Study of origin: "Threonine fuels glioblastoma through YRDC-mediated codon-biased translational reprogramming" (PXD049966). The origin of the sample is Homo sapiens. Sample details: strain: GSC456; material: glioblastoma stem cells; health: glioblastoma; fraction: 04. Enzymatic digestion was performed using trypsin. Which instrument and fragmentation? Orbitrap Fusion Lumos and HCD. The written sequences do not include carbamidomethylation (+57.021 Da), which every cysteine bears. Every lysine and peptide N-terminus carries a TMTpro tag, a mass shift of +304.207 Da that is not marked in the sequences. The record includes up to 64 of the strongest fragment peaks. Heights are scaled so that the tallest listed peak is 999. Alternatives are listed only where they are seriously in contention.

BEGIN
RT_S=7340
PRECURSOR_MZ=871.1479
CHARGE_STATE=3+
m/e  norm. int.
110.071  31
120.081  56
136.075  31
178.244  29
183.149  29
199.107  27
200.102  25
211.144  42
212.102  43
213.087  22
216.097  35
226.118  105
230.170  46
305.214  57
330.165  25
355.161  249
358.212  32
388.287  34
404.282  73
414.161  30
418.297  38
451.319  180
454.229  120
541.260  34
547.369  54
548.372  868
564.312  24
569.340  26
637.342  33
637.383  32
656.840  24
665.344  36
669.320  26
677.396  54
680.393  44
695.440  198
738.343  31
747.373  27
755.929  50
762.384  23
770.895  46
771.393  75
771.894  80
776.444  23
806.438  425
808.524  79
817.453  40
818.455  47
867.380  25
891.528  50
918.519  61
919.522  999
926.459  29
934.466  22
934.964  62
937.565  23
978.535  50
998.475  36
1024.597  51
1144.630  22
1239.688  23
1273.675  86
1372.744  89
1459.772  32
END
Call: VCLEIPQEVSQSELFPK (0.99)
Mods: only the fixed ones | Formula: C105[13C]14H193N23[15N]4O35S | Calculated mass: 2610.4224 Da | Precursor mass error: -0.2 ppm | Intensity explained: 75% | Backbone bonds with an ion: 15 of 16 | Order not shown by the fragments: P6-Q7
Peak labels:
* 451.319 = y1
* 548.372 = y2
* 695.440 = y3
* 808.524 = y4
* 937.565 = y5
* 1024.597 = y6
* 1239.688 = y8
* 404.282 = b1
* 564.312 = b2
* 677.396 = b3
* 806.438 = b4
* 919.522 = b5
* 1144.630 = b7
* 1273.675 = b8
* 1372.744 = b9
* 1459.772 = b10
* 891.528 = a5
* 183.149 = int. IP-CO
* 211.144 = int. IP
* 216.097 = int. SQ
* 226.118 = int. PQ
* 330.165 = int. SEL
* 355.161 = int. PQE
* 358.212 = int. LFP
* 454.229 = int. PQEV
* 541.260 = int. PQEVS
* 669.320 = int. PQEVSQ
* 120.081 = F immonium
* 305.214 = whole tag